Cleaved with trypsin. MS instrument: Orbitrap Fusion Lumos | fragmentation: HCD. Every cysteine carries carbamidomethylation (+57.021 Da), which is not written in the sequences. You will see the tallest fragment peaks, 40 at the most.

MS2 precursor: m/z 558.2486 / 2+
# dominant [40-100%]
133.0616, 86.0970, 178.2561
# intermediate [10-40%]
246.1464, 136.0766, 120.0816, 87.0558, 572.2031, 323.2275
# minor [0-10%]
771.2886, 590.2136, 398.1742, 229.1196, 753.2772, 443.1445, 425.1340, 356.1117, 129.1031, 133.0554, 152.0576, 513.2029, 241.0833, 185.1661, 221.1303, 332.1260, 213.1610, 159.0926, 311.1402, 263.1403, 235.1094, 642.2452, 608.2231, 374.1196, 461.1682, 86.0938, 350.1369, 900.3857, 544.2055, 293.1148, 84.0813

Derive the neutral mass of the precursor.
In daltons, 1114.483, from (m/z − 1.00728) × 2.

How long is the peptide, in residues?
The peptide has 9 residues.

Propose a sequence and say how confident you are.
{"EEDSFYVIN": "99%"}

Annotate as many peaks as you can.
86.10 is imm. L/I, 87.06 is imm. N, 120.08 is imm. F, 133.06 is y1, 136.08 is imm. Y, 185.17 is int VI-CO, 213.16 is int VI, 229.12 is y2-NH3, 235.11 is int SF, 241.08 is b2-H2O, 246.15 is y2, 263.14 is int YV, 311.14 is int FY, 332.13 is int DSF-H2O, 350.14 is int DSF, 356.11 is b3-H2O, 374.12 is b3, 398.17 is int SFY, 443.14 is b4-H2O, 513.20 is int DSFY, 590.21 is b5-H2O, 608.22 is b5, 753.28 is b6-H2O, 771.29 is b6

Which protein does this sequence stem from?
Acyl-CoA dehydrogenase family member 10 (ACAD10, Q6JQN1), residues 813 to 821.

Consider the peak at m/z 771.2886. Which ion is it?
Assignment for m/z 771.2886: b6, i.e. the first 6 residues (EEDSFY), charge 1+.

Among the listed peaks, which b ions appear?
b3, b5 and b6.